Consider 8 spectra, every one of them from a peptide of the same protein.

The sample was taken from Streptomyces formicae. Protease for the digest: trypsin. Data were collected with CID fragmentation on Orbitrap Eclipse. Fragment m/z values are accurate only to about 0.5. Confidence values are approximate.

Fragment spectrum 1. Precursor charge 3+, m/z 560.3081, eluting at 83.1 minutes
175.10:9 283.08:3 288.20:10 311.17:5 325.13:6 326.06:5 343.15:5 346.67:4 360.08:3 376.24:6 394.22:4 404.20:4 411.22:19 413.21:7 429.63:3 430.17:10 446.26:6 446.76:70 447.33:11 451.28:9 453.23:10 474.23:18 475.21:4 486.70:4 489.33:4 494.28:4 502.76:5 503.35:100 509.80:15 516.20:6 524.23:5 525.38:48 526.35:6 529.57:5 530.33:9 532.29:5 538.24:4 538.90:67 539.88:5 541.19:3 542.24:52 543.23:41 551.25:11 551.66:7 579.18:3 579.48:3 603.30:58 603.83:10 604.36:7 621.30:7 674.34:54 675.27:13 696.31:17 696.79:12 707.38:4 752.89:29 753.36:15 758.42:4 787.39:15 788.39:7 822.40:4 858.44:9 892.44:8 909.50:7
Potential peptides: {"[+304.2071]-STQAEALAEWIR": "secure, 99%"}
Identified fragments:
503.35  b7++
446.76  b6++
538.90  b8++
603.30  y4
674.34  y5
752.89  b11++
411.22  b5++
474.23  y3
696.31  b10++
787.39  y6
675.27  y5 13C
288.20  y2
430.17  y7++
175.10  y1
858.44  y7
892.44  b6
788.39  y6 13C
621.30  b3
394.22  y6++

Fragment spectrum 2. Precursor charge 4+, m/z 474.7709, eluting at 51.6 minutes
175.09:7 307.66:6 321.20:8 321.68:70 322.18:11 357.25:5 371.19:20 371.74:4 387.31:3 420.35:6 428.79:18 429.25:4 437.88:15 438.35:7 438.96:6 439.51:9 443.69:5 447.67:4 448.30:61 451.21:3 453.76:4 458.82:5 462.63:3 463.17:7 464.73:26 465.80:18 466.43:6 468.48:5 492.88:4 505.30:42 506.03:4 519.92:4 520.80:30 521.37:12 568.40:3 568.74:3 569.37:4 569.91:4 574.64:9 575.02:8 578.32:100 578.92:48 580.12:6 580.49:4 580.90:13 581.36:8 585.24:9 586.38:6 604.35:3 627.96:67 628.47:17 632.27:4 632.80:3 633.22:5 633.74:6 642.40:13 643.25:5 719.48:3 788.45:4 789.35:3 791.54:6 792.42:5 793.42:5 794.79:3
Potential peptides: {"[+304.2071]-AEHVDTVVRPALER": "secure, 99%"}
Identified fragments:
578.32  y10++ or b8++
321.68  b3++
627.96  y11++
505.30  b2
520.80  y9++
371.19  b4++ or y6++
428.79  b5++
642.40  b3
585.24  y5
175.09  y1
643.25  b3 13C

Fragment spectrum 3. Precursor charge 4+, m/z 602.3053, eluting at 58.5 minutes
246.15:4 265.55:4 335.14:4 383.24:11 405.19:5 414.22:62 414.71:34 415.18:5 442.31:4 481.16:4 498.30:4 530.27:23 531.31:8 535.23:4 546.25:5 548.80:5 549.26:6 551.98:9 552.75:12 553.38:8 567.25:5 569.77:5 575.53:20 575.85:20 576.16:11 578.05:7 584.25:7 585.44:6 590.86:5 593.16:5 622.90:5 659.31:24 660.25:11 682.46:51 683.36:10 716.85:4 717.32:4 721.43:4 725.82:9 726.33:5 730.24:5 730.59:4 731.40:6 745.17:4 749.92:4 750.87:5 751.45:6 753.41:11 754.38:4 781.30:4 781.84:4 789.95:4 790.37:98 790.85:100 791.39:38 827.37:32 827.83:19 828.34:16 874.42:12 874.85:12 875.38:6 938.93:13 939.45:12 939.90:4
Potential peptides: {"[+304.2071]-FTEAPDRLESEPAEFHAR": "secure, 99%"}
Identified fragments:
790.85  b11++
414.22  y7++
682.46  b9++ or b3
827.37  y7
659.31  y5
530.27  y4
575.85  y15+++
827.83  y14++
938.93  b14++
874.42  b13++
753.41  b4
383.24  y3
660.25  y5 13C
725.82  b10++
551.98  y14+++
553.38  b2
531.31  y4 13C
721.43  y12++
754.38  b4 13C
246.15  y2

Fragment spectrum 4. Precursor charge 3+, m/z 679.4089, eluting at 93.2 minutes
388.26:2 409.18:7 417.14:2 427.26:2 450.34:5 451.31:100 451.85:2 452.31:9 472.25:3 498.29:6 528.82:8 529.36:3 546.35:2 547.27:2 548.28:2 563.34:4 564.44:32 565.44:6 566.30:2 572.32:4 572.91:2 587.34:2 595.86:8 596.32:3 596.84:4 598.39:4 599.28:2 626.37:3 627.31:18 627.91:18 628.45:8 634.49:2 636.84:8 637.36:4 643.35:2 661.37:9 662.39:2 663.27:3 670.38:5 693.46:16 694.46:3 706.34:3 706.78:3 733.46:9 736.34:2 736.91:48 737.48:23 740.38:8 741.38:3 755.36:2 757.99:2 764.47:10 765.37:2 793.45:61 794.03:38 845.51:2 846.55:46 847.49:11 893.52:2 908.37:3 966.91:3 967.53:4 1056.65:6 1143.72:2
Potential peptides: {"[+304.2071]-LDTVLPLSEAEIK[+304.2071]": "secure, 99%"}
Identified fragments:
451.31  y1
793.45  b12++
736.91  b11++
846.55  b5
564.44  y2
627.91  b9-H2O++
693.46  y3
847.49  b5 13C
764.47  y4
733.46  b4
595.86  y8++
528.82  b7++
636.84  b9++
1056.65  b7
565.44  y2 13C
572.32  b8++
694.46  y3 13C
1143.72  b8
765.37  y4 13C
893.52  y5

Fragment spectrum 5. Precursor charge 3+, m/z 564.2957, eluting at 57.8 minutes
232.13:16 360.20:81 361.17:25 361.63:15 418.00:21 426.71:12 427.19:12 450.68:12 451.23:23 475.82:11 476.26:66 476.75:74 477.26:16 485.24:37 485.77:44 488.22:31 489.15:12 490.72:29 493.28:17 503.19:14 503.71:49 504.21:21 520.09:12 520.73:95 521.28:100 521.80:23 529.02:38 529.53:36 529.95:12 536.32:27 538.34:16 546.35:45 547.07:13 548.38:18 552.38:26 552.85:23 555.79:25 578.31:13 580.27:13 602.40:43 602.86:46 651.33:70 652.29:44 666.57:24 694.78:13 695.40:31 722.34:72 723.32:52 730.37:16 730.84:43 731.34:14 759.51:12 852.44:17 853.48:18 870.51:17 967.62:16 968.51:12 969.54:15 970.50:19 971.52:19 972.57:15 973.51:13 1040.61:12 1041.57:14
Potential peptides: {"[+304.2071]-YIDSSVAYQGAGR": "secure, 99%"}
Identified fragments:
521.28  b7++
360.20  y4
722.34  y7
651.33  y6
476.26  b6-H2O++
602.40  b8++
730.84  b11++
485.24  b6++
488.22  y5
555.79  y11++
361.17  y4 13C
666.57  b9++
870.51  b5
852.44  b5-H2O
232.13  y2
969.54  b6
361.63  y7++
694.78  b10++
1040.61  b7
489.15  y5 13C

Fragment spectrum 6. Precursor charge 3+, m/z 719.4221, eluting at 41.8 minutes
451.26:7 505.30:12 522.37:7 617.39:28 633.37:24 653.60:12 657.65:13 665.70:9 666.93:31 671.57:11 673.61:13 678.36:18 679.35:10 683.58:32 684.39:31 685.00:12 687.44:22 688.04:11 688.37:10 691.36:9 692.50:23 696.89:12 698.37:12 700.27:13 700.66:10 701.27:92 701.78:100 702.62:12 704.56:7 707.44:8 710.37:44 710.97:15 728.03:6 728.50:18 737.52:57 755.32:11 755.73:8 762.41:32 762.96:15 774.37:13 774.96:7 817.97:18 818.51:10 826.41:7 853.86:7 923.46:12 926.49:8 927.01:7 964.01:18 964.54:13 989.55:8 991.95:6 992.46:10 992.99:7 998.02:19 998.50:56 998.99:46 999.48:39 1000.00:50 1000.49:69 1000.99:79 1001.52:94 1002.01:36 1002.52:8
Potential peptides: {"[+304.2071]-AEQPAK[+304.2071]GEQSAK[+304.2071]": "secure, 99%"}
Identified fragments:
737.52  y4
710.37  b8++
762.41  y9++
617.39  b6++
633.37  b3
678.36  y7++
774.37  b9++
923.46  y6
505.30  b2
826.41  y10++
522.37  y2
451.26  y1

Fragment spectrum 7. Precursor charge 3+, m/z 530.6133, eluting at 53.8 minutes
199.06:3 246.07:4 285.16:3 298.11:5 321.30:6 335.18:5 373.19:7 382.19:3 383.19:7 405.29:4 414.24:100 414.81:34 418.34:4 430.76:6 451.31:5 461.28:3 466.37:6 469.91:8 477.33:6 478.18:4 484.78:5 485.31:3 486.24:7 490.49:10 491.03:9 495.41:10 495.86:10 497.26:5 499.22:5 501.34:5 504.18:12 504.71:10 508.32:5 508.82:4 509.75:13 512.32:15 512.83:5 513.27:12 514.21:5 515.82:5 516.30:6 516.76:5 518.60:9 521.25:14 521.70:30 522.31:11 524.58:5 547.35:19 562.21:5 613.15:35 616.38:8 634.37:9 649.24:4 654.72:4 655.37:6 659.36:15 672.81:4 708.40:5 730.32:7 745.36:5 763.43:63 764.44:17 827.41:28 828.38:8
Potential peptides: {"[+304.2071]-LESEPAEFHAR": "secure, 99%"}
Identified fragments:
414.24  y7++
763.43  b4
827.41  y7
547.35  b2
764.44  b4 13C
512.32  y4-H2O
659.36  y5
634.37  b3
616.38  b3-H2O
828.38  y7 13C
730.32  y6
383.19  y3
430.76  b5++
708.40  b10++
418.34  b1
246.07  y2
672.81  b9++

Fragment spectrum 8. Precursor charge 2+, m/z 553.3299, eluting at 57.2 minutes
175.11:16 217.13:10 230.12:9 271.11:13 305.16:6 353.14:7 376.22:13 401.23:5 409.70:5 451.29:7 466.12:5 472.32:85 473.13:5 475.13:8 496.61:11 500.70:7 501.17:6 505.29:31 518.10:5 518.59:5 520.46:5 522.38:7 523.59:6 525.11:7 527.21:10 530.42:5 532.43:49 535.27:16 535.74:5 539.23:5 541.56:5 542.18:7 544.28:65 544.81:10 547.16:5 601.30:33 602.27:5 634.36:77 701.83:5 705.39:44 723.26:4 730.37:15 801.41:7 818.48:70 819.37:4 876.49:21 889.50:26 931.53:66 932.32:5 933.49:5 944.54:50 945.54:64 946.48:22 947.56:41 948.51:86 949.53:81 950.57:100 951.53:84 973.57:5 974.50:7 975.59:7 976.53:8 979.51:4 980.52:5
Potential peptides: {"[+304.2071]-AEEALLR": "secure, 99%"}
Identified fragments:
472.32  y4
634.36  b3
818.48  b5
931.53  b6
544.28  prec-H2O++
705.39  b4
601.30  y5
505.29  b2
175.11  y1
730.37  y6
376.22  b1
271.11  y2-NH3
401.23  y3
602.27  y5 13C
473.13  y4 13C
819.37  b5 13C

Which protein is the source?
Thymidylate kinase (tmk, A0A291QD58).

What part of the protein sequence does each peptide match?
STQAEALAEWIR (523-534), AEHVDTVVRPALER (581-594), YIDSSVAYQGAGR (603-615), FTEAPDRLESEPAEFHAR (652-669), LESEPAEFHAR (659-669), LDTVLPLSEAEIK (705-717), AEEALLR (842-848), AEQPAKGEQSAK (904-915).

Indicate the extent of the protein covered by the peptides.
Residues covered: 89; residues in the protein: 1074; coverage: 8%.